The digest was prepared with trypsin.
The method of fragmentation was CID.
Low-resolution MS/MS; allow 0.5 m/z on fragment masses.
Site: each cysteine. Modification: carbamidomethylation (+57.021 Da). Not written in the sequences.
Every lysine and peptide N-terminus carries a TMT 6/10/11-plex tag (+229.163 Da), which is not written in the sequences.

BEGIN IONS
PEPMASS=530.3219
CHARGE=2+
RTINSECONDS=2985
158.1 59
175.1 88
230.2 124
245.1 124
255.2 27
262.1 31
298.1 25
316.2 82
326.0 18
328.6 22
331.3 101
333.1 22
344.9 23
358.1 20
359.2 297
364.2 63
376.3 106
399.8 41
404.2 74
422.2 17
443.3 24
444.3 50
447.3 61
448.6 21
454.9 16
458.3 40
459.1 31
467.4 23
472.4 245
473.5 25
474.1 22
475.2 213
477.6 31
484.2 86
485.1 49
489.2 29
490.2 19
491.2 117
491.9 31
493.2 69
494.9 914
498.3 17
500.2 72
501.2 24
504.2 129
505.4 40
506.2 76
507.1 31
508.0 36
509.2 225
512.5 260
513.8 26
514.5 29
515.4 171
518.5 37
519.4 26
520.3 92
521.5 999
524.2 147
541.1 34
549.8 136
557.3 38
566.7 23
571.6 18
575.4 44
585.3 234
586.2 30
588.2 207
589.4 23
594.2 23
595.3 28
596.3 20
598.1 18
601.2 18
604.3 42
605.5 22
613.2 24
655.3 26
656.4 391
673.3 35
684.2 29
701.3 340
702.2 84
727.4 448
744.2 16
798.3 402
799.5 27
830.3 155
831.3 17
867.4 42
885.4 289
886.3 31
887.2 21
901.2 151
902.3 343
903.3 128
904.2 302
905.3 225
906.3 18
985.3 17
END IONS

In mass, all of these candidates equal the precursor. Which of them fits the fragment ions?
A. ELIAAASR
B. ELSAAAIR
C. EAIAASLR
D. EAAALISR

A

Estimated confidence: very strong
Explained peaks: y1-NH3 = 158.1, y1 = 175.1, y2-NH3 = 245.1, y2 = 262.1, a1 = 331.3, y3 = 333.1, b1 = 359.2, y4 = 404.2, a2 = 444.3, b2 = 472.4, b2 isotope = 473.5, y5 = 475.2, parent-H2O++ = 521.5, a3 = 557.3, b3 = 585.3, b3 isotope = 586.2, y6 = 588.2, b4 = 656.4, y7 = 701.3, y7 isotope = 702.2, b5 = 727.4, b6 = 798.3, b6 isotope = 799.5, b7-H2O = 867.4, b7 = 885.4, b7 isotope = 886.3